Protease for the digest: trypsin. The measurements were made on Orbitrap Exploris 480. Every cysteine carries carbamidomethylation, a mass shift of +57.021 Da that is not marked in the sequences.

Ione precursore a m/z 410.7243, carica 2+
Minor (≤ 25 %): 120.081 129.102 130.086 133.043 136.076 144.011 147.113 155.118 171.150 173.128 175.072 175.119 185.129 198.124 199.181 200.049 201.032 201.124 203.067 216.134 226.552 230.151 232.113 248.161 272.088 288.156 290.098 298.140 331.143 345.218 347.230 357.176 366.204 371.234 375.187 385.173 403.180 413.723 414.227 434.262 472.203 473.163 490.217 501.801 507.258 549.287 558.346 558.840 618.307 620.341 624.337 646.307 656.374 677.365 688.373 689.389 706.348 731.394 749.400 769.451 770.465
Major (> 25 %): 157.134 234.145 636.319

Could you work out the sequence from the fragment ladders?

For precursor m/z 410.7243 and charge 2+: neutral mass 819.434 Da.

Series: y; read from: C-terminus; start: water plus a proton (19.018):
y1 147.113: +128.095 = K
y2 234.145: +87.032 = S
y3 347.230: +113.085 = L/I
y4 434.262: +87.032 = S
y5 549.287: +115.025 = D
y6 636.319: +87.032 = S
y7 749.400: +113.081 = L/I
Between the last y ion and the whole peptide (MH+): 71.04 = A

Peptide: ALSDSISK | calculated mass: 819.434 Da. Telling L from I takes more than these masses.

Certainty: 99%
Peak identities:
147.113  y1
234.145  y2
347.230  y3
434.262  y4
549.287  y5
636.319  y6
749.400  y7
185.129  b2
129.102  y1-H2O
130.086  y1-NH3
216.134  y2-H2O
618.307  y6-H2O
731.394  y7-H2O
366.204  y7-H2O^2
157.134  a2
173.128  internal LS-CO
175.072  internal SD-CO
201.124  internal LS
203.067  internal SD
272.088  internal SDS-H2O
288.156  internal SIS
290.098  internal SDS
403.180  internal LSDS